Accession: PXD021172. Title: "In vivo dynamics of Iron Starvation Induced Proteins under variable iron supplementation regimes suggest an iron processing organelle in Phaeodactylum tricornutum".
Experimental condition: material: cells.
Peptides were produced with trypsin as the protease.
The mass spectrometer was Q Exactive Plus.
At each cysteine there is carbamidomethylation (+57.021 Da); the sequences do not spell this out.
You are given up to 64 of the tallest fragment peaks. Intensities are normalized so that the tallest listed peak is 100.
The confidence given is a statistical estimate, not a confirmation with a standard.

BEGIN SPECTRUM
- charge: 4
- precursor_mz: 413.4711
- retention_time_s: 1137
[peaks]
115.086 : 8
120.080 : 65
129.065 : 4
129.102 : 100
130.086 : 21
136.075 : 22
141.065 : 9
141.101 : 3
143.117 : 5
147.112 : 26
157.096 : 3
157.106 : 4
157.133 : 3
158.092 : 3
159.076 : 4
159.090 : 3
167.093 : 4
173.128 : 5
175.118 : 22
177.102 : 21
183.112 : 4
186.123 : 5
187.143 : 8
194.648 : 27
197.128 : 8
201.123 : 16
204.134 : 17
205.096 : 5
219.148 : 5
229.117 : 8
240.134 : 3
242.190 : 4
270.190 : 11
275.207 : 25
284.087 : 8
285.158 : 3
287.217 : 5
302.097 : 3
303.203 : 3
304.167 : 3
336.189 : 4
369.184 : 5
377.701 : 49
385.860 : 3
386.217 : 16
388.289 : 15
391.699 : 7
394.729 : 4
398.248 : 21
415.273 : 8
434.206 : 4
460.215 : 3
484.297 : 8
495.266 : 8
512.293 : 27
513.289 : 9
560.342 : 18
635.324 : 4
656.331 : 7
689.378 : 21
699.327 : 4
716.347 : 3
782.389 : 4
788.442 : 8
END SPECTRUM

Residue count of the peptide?
14 residues.

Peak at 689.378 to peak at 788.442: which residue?
The observed gap, 99.064, agrees with the residue mass of valine (V), 99.068.

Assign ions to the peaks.
147.112,y1 +K
275.207,y2 +K
388.289,y3 +I
194.648,y3++
560.342,y5 +GD
689.378,y6 +E
788.442,y7 +V
394.729,y7++
270.190,b2 +RI
398.248,b3 +Q
512.293,b4 +N
716.347,b6 +M[Oxidation]G
129.102,y1-H2O
130.086,y1-NH3
336.189,y6-H2O++
386.217,y7-NH3++
495.266,b4-NH3
699.327,b6-NH3
484.297,a4
177.102,int GF-CO
201.123,int VE-CO
205.096,int GF
229.117,int VE
284.087,int EGD-H2O
302.097,int EGD
120.080,imm(F)

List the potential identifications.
{"RIQNM[Oxidation]GFVEGDIKK": "very high, 99%"}

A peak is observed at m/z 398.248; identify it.
m/z 398.248 is labelled b3, which refers to the first 3 residues (RIQ), charge 1+.